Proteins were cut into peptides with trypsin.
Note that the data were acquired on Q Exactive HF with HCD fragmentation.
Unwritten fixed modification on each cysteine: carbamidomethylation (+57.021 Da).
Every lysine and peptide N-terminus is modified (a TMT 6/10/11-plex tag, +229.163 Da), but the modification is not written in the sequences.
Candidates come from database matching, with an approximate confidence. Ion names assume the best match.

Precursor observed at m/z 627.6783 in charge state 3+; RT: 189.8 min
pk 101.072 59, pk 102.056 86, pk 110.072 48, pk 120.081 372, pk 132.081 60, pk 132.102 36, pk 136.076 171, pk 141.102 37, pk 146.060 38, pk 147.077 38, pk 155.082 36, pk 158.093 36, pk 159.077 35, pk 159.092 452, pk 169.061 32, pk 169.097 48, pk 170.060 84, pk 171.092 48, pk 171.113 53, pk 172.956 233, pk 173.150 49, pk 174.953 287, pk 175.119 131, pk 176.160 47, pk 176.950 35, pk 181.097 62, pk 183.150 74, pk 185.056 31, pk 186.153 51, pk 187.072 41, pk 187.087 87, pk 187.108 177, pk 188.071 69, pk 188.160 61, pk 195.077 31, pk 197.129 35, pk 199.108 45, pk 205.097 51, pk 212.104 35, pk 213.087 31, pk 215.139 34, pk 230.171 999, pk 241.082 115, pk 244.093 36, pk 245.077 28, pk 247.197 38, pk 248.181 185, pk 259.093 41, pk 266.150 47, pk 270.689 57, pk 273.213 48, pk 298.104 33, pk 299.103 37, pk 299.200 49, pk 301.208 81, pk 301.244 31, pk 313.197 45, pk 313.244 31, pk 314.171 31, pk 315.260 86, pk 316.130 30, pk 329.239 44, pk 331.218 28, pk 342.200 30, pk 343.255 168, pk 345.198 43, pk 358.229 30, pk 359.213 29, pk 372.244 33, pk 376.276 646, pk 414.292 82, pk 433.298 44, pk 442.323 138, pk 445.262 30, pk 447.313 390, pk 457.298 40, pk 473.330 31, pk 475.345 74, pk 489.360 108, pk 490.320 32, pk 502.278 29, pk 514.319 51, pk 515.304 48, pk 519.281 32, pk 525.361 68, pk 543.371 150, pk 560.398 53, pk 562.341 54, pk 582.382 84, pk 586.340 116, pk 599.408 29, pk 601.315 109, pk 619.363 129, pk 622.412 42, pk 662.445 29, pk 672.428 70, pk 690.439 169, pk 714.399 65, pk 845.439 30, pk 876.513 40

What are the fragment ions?
376.276: y1 +K
447.313: y2 +A
562.341: y3 +D
619.363: y4 +G
343.255: b1 +I
442.323: b2 +V
543.371: b3 +T
690.439: b4 +F
876.513: b5 +W
525.361: b3-H2O
672.428: b4-H2O
315.260: a1
662.445: a4
244.093: internal-AGD
102.056: immonium E
120.081: immonium F
159.092: immonium W
230.171: whole tag

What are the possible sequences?
IVTFWEEGAGDAK (confident, 99%)

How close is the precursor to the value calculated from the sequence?
From the calculated m/z, 627.6768, an error of +2.4 ppm follows.